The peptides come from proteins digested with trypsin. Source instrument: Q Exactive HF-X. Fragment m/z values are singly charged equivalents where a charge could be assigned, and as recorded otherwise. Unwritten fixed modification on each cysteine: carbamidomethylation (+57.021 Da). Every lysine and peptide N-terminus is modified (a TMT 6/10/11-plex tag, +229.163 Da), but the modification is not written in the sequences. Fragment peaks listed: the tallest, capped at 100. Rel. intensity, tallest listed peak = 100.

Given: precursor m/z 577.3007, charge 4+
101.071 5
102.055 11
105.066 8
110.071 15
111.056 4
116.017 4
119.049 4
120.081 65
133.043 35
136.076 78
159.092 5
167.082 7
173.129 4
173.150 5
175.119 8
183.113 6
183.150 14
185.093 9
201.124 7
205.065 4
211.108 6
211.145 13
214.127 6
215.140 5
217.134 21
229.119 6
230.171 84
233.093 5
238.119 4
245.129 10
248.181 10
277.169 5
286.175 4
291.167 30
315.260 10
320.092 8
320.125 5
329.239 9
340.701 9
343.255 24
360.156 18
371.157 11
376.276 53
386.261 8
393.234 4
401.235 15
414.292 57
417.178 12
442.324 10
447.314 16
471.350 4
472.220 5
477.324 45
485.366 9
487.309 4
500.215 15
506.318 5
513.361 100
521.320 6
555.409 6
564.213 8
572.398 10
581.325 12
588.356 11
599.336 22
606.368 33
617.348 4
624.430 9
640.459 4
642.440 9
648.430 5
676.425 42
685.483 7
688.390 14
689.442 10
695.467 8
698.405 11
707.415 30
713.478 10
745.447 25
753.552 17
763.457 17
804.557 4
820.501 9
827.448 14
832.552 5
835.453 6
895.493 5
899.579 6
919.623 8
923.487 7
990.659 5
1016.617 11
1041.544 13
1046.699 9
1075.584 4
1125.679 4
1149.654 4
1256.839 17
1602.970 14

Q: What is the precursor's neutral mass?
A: 2305.174 Da, calculated as (m/z − 1.00728) × 4.

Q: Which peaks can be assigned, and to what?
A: 513.36 (b3) | 230.17 (whole tag) | 136.08 (immonium Y) | 120.08 (immonium F) | 414.29 (b2) | 376.28 (y1) | 477.32 (y2) | 676.43 (b4) | 133.04 (immonium C(cam)) | 606.37 (y3) | 707.42 (y4) | 745.45 (b5-H2O) | 343.26 (b1) | 217.13 (internal-PF-CO) | 360.16 (internal-PFD) | 763.46 (b5) | 417.18 (internal-PFDG) | 102.06 (immonium E) | 588.36 (y3-H2O) | 315.26 (a1) | 245.13 (internal-PF) | 485.37 (a3) | 820.50 (y5) | 564.21 (internal-PFDGM[Oxidation]) | 320.09 (internal-DGM[Oxidation]) | 923.49 (b6) | 895.49 (a6) | 320.13 (internal-FDG) | 215.14 (internal-IT) | 648.43 (a4) | 1075.58 (y8-CH4SO) | 205.07 (internal-GM[Oxidation])

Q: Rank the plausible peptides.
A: IAVYSCPFDGM[Oxidation]ITETK (99%)

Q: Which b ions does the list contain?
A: b1, b2, b3, b4, b5 and b6.

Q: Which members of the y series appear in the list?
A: y1, y2, y3, y4 and y5.

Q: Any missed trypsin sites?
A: No missed cleavages.